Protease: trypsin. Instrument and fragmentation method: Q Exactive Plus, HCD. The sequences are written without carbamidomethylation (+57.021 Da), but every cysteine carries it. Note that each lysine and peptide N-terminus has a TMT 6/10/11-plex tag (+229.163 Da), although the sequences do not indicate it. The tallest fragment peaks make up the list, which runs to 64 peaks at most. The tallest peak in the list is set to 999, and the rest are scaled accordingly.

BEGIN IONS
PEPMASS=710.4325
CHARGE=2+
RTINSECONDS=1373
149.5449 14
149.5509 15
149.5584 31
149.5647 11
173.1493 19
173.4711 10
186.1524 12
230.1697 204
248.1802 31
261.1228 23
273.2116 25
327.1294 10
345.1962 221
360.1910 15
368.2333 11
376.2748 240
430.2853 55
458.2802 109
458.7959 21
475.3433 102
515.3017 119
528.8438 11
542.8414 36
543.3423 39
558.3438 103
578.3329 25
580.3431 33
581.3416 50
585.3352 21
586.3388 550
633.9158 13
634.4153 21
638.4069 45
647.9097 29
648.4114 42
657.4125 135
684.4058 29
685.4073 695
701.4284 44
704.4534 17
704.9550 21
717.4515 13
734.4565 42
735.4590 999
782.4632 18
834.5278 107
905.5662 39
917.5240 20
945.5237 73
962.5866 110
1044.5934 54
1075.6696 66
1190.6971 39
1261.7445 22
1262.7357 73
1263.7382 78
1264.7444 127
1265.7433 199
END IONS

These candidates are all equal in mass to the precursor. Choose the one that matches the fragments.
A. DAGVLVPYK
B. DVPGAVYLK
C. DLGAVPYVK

C, namely DLGAVPYVK. Ion matches (b and y): 7 for A, 4 for B and 17 for C.

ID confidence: 0.99
Identified fragments: 230.1697 [cleaved tag] | 261.1228 [internal-PY] | 345.1962 [b1] | 360.1910 [internal-VPY] | 368.2333 [y4^2] | 376.2748 [y1] | 430.2853 [a2] | 458.2802 [b2] | 475.3433 [y2] | 515.3017 [b3] | 558.3438 [a4] | 586.3388 [b4] | 638.4069 [y3] | 657.4125 [a5] | 685.4073 [b5] | 701.4284 [precursor-H2O^2] | 717.4515 [y4-H2O] | 735.4590 [y4] | 782.4632 [b6] | 834.5278 [y5] | 905.5662 [y6] | 917.5240 [a7] | 945.5237 [b7] | 962.5866 [y7] | 1044.5934 [b8] | 1075.6696 [y8]